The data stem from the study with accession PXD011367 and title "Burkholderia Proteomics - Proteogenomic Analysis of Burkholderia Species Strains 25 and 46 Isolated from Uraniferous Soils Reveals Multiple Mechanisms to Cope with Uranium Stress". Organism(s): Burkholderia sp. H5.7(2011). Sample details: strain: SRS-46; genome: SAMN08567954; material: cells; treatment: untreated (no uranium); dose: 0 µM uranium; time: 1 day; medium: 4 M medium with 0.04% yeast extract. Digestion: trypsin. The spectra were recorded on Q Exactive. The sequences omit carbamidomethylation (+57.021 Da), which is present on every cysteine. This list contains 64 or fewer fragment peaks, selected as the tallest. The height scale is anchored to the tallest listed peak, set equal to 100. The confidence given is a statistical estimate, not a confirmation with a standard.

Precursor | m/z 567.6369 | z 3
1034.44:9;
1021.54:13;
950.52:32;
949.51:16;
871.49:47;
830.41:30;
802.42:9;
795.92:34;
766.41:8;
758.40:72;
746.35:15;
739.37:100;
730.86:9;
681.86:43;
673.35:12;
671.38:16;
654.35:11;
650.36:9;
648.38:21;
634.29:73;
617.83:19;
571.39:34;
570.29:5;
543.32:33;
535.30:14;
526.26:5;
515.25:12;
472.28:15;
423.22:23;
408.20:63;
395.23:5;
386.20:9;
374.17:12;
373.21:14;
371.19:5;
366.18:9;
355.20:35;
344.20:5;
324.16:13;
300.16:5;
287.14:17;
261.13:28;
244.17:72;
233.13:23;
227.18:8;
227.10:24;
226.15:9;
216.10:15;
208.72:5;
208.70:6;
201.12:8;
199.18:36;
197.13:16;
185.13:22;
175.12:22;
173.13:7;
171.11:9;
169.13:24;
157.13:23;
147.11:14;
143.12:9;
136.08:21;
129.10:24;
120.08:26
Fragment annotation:
m/z 147.11: y1
m/z 244.17: y2
m/z 373.21: y3
m/z 472.28: y4
m/z 543.32: y5
m/z 758.40: y7
m/z 871.49: y8
m/z 261.13: b2
m/z 408.20: b3
m/z 634.29: b5
m/z 830.41: b7
m/z 129.10: y1-H2O
m/z 226.15: y2-H2O
m/z 355.20: y3-H2O
m/z 654.35: y6-NH3
m/z 371.19: y7-NH3^2
m/z 197.13: b2-CH4SO
m/z 344.20: b3-CH4SO
m/z 570.29: b5-CH4SO
m/z 766.41: b7-CH4SO
m/z 233.13: a2
m/z 802.42: a7
m/z 143.12: internal AV-CO
m/z 171.11: internal AV
m/z 173.13: internal IS-CO
m/z 201.12: internal IS
m/z 216.10: internal SQ
m/z 227.10: internal PE
m/z 287.14: internal SQA
m/z 300.16: internal AVE
m/z 324.16: internal PEP
m/z 374.17: internal FPE
m/z 386.20: internal SQAV
m/z 423.22: internal PEPV
m/z 120.08: immonium F
Peptide matches:
* M[Oxidation]IFPEPVISQAVEPK: high, 99%
PTMs: oxidation on M1
Molecular formula: C78H125N17O23S
Calculated monoisotopic mass: 1699.8855 Da
Precursor error: +2.0 ppm
Intensity explained: 57%
Backbone bonds with an ion: 10 of 14
Neutral mass: 1699.889 Da